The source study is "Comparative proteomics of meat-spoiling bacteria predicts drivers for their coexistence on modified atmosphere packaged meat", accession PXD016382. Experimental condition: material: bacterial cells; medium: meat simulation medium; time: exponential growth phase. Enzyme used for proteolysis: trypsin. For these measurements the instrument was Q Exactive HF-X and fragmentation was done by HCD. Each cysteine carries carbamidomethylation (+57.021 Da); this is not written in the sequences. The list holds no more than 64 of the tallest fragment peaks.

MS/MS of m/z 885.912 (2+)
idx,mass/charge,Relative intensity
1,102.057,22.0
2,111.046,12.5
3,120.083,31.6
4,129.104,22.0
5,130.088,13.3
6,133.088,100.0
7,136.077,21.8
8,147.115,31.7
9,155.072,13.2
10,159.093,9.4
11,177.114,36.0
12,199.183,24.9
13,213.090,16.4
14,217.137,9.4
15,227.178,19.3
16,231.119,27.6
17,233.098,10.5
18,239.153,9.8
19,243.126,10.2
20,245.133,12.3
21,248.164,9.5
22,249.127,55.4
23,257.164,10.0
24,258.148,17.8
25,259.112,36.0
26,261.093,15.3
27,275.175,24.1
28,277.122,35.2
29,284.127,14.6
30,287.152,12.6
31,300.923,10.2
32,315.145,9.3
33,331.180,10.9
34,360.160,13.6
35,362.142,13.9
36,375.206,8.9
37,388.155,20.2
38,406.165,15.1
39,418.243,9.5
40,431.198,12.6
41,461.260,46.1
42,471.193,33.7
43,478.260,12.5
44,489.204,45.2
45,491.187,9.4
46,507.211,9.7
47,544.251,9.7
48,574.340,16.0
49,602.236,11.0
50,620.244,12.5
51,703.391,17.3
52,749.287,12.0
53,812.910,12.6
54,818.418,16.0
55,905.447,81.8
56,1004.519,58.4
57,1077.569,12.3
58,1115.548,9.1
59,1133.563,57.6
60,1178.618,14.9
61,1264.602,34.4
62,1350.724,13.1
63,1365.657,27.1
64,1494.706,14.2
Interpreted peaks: y1 +K (147.115), y2 +Q (275.175), y3 +W (461.260), y4 +L (574.340), y5 +E (703.391), y6 +D (818.418), y7 +S (905.447), y8 +V (1004.519), y9 +E (1133.563), y10 +M (1264.602), y11 +T (1365.657), y12 +E (1494.706), b2 +EF (277.122), b3 +E (406.165), b4 +T (507.211), y1-18 (129.104), y1-17 (130.088), y2-18 (257.164), y2-17 (258.148), y9-18 (1115.548), b2-18 (259.112), b3-18 (388.155), b4-18 (489.204), b5-18 (620.244), b6-18 (749.287), a1 (102.057), a2 (249.127), internal-TM (233.098), internal-ME (261.093), internal-ETM (362.142), internal-ETME (491.187), internal-DELW (544.251), immonium F (120.083), immonium W (159.093)
Best match: EFETMEVSDELWQK
Assignment confidence: 0.99
Mods: none; Formula: C78H115N17O28S; Theoretical neutral mass: 1769.7818 Da; Matched intensity: 62%; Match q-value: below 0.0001; Protein: tRNA pseudouridine synthase B (truB, A0A7Z8CWX5); Residues: 240-253; Neutral mass: 1769.809 Da; Order not shown by the fragments: E1-F2
Probable co-eluting peptide: FPADYTANMLGITETK (2+, m/z 886.44): b2 (245.133), y2 (248.164), b4 (431.198), y4 (478.260), y10 (1077.569), y11 (1178.618)